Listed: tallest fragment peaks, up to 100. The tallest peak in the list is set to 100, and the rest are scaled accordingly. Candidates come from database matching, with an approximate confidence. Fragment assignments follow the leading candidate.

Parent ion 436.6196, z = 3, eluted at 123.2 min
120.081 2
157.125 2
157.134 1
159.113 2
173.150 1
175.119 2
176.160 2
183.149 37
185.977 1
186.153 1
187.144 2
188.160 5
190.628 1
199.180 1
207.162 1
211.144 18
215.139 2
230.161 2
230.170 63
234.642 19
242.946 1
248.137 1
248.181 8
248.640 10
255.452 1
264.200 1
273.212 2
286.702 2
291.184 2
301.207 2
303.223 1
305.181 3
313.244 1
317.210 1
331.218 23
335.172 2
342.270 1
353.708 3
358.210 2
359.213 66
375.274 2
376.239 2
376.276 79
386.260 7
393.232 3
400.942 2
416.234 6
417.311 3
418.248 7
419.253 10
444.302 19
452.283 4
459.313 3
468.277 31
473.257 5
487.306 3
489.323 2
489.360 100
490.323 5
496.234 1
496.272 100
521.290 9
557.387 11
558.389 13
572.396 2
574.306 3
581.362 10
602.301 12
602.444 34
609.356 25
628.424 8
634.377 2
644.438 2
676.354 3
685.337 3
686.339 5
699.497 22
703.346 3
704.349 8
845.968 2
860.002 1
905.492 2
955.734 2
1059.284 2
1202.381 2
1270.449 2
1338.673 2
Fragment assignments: [(376.276, "y1 +K(+229.16)"), (489.360, "y2 +I"), (602.444, "y3 +L"), (699.497, "y4 +P"), (359.213, "b1 +(+229.16)-Q(+0.98)"), (496.272, "b2 +H"), (248.640, "b2^2+"), (609.356, "b3 +L"), (305.181, "b3^2+"), (353.708, "b4^2+ +P"), (331.218, "a1"), (468.277, "a2"), (581.362, "a3"), (183.149, "int. LP-CO"), (211.144, "int. LP"), (230.170, "whole tag")]
Likeliest peptide: (+229.16)-Q(+0.98)HLPLIK(+229.16) [0.99]
PTMs: a TMT 6/10/11-plex tag on the N-terminus, deamidation on Q1 and a TMT 6/10/11-plex tag on K7 | Monoisotopic mass: 1306.8379 Da | Precursor mass error: -0.7 ppm | Matched intensity: 71% | Protein: Fibrinogen alpha chain (FGA, P02671) | Protein's organism: Homo sapiens | Precursor neutral mass: 1306.837 Da | Order not shown by the fragments: none

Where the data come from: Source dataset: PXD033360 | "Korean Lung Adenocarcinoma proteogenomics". The sample comes from Homo sapiens. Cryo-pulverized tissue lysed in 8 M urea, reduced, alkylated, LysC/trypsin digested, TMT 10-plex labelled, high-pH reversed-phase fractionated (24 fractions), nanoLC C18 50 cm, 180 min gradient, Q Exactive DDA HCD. Sample details: material: lung tissue; clinical group: never-smoker lung adenocarcinoma without EGFR or ALK alteration; extract: tryptic peptides, high-pH reversed-phase fraction, global proteome; fraction: 8. Enzymatic digestion was performed using trypsin. Spectra were recorded on Q Exactive using HCD fragmentation.